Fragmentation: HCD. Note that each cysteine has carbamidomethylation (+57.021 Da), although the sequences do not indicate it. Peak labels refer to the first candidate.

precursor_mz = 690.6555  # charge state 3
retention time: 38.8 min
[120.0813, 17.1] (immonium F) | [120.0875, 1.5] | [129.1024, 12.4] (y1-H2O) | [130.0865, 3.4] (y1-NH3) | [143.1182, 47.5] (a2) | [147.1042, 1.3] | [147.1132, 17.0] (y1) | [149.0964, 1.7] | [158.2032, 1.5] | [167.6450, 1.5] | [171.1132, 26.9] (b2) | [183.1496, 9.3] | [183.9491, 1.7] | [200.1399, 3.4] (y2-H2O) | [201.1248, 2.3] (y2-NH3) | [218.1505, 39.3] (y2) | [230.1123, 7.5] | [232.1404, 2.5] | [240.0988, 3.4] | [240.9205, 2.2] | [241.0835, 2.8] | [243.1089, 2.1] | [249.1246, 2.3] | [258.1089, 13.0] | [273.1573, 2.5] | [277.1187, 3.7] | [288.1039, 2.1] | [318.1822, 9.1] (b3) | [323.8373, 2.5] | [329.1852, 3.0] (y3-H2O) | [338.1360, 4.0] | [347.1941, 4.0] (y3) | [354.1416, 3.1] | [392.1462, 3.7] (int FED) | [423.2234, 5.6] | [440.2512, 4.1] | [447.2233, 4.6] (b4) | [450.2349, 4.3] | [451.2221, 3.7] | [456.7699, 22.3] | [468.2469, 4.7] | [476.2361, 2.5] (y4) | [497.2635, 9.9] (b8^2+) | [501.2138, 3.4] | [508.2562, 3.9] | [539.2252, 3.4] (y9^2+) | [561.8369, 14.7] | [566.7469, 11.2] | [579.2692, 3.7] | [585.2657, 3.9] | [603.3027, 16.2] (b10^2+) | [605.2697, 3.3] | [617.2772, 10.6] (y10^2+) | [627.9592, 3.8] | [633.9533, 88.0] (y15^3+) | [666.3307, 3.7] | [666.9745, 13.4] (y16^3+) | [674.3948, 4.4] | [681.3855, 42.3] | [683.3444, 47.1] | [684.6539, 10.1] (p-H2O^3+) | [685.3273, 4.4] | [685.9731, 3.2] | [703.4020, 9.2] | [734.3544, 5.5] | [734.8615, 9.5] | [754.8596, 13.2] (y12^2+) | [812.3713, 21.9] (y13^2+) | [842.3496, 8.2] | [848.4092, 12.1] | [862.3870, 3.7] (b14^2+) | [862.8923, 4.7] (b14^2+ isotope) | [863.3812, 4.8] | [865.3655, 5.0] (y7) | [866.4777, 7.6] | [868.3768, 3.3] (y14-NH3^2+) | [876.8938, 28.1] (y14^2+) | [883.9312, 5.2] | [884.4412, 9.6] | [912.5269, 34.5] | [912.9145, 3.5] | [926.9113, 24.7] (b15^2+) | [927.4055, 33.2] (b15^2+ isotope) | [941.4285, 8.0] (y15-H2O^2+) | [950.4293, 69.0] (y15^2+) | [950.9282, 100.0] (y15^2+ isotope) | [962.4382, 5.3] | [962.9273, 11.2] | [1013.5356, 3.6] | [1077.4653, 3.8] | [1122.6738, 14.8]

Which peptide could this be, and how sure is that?
#1 AVFEDKFRPDMEEEEAK - 0.99